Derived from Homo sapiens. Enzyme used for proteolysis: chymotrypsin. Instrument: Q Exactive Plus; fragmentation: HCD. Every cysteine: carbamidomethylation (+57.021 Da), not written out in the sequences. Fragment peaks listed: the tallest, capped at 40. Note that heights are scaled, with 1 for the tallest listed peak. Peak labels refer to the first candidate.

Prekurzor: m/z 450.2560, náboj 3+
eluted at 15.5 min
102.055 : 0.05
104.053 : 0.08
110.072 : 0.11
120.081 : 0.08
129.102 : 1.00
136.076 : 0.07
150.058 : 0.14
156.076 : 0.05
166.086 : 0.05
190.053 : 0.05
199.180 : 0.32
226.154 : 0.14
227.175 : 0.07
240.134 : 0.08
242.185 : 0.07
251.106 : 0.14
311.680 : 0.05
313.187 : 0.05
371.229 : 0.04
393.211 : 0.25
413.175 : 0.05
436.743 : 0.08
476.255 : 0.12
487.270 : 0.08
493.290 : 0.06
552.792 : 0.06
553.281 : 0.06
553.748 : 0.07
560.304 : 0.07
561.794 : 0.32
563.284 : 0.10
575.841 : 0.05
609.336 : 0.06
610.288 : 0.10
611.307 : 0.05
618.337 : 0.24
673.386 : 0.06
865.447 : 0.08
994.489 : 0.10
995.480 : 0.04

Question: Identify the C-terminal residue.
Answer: Methionine [M].

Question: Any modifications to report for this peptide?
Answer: The answer is no.

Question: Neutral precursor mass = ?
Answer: Mass (neutral) 1347.746 Da, computed as (m/z − 1.00728) × 3.

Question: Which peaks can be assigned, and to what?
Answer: y1 +M = 150.06, y2 +T = 251.11, y4 +PK = 476.26, y5 +S = 563.28, y8 +SSK = 865.45, y9 +E = 994.49, y10++ +K = 561.79, y11++ +L = 618.34, b2 +IL = 227.18, y10-H2O++ = 552.79, y10-NH3++ = 553.28, y11-H2O++ = 609.34, a2 = 199.18, int KSP = 313.19, int LKE = 371.23, immonium E = 102.06, immonium M = 104.05

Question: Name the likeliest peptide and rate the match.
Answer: ILKESSKSPKTM 99%